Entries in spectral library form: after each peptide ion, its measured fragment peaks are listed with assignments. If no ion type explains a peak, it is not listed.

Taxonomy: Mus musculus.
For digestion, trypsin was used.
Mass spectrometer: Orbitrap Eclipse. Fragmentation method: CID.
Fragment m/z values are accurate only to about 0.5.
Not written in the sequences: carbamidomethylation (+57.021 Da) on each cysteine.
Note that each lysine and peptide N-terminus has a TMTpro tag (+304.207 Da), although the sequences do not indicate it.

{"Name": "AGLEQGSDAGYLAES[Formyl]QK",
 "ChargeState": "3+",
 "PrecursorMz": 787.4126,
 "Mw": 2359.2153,
 "ions": {"451.3": [57, "y1"], "546.2": [11, "b3"], "579.4": [11, "y2"], "595.9": [12, "b10^2"], "676.5": [20, "y3-H2O"], "677.5": [78, "b11^2"], "694.3": [39, "y3"], "733.7": [31, "b12^2"], "769.5": [100, "b13^2"], "823.4": [50, "y4"], "833.8": [26, "b14^2"], "894.4": [52, "y5"], "947.4": [12, "b7"], "1007.5": [17, "y6"], "1133.6": [18, "b9"], "1190.6": [17, "b10"], "1353.7": [36, "b11"], "1413.8": [13, "y10"], "1466.7": [16, "b12"]}}
Estimated probability: 90%